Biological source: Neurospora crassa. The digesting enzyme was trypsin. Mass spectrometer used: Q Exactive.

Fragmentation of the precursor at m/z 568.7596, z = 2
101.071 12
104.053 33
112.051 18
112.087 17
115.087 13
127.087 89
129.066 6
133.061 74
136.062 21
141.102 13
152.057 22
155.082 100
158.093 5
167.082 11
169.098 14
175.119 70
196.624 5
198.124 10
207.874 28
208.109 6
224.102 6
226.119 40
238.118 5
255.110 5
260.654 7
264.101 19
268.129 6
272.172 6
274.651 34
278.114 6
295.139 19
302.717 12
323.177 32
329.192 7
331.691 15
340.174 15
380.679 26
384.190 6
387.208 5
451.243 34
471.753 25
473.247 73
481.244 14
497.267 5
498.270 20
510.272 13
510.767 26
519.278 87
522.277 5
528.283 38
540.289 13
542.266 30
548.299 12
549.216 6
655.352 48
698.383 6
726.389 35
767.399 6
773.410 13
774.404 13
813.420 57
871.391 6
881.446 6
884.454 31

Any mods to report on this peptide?
Yes, the peptide has phosphorylation on S7.

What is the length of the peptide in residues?
Residues: 11.

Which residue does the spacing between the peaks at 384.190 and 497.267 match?
A difference of 113.077 is observed; it matches leucine or isoleucine (L/I), residue mass 113.084.

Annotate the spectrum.
112.087 is imm. R-NH3; 127.087 is a2; 141.102 is int(PA-CO); 155.082 is b2; 158.093 is y1-NH3; 169.098 is int(PA); 175.119 is y1; 198.124 is a3; 208.109 is b3-H2O; 226.119 is b3; 295.139 is b4-H2O; 384.190 is b5; 473.247 is y4; 497.267 is b6; 542.266 is y5-H3PO4; 655.352 is y6-H3PO4; 726.389 is y7-H3PO4; 813.420 is y8-H3PO4; 884.454 is y9-H3PO4

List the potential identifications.
GPASAIS(ph)PSNR
Est. probability: 0.99
Next best: n/a